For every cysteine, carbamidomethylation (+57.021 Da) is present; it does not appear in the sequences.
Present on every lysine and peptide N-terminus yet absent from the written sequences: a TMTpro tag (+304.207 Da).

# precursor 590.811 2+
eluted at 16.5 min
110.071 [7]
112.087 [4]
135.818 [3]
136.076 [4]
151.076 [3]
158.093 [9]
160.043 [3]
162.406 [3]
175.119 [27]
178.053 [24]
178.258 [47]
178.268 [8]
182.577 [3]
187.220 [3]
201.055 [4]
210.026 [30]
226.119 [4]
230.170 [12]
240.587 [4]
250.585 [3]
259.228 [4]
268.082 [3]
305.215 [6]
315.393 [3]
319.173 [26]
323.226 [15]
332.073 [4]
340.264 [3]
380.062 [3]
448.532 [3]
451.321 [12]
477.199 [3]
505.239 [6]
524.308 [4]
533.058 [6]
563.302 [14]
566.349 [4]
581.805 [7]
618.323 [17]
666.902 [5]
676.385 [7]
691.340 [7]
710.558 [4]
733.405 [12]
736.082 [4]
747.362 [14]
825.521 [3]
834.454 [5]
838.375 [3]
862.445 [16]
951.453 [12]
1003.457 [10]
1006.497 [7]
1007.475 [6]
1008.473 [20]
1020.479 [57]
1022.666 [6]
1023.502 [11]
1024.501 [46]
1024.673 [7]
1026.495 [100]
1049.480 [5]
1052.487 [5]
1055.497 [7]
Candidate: EELGEGSR, 99%
Modifications: only the fixed ones
Calculated mass: 1179.6056 Da
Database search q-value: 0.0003
Protein match: Trimeric intracellular cation channel type A (Tmem38a, Q3TMP8)
Residues: 283-290
Taxon: Mus musculus
Annotated peaks: [(175.119, "y(1)"), (319.173, "y(3)"), (505.239, "y(5)"), (618.323, "y(6)"), (747.362, "y(7)"), (563.302, "b(2)"), (676.385, "b(3)"), (733.405, "b(4)"), (862.445, "b(5)"), (1006.497, "b(7)"), (158.093, "y(1)-17"), (834.454, "a(5)"), (581.805, "prec-18^2"), (112.087, "Imm-R-17"), (305.215, "whole tag")]

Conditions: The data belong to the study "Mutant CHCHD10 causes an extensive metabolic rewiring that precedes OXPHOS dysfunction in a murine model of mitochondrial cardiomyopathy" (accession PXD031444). The sample is from Mus musculus. Sample conditions: material: heart. Proteins were subjected to digestion with trypsin. Instrument: Orbitrap Fusion Lumos; fragmentation: HCD.